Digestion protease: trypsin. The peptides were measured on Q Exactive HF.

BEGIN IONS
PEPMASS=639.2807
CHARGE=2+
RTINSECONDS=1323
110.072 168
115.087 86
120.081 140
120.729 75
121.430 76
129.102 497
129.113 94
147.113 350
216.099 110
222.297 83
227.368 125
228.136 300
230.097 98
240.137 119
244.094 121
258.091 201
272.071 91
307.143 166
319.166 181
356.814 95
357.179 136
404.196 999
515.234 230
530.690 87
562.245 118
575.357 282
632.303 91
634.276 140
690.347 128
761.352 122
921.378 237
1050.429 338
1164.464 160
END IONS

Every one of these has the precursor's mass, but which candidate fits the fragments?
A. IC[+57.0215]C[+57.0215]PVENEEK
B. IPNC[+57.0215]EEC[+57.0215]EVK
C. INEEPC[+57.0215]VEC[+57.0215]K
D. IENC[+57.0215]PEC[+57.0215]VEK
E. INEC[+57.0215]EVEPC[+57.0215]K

E fits best.

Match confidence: 99%
Peak labels: y3 = 404.196, y1-18 = 129.102, y1 = 147.113, y8 = 1050.429, b2 = 228.136, y7 = 921.378, y4-18 = 515.234, internal PC[+57.0215] = 258.091, y2 = 307.143, y9 = 1164.464, b3 = 357.179, y6 = 761.352, internal NE = 244.094, internal NE-28 = 216.099, internal PC[+57.0215]-28 = 230.097, y5 = 632.303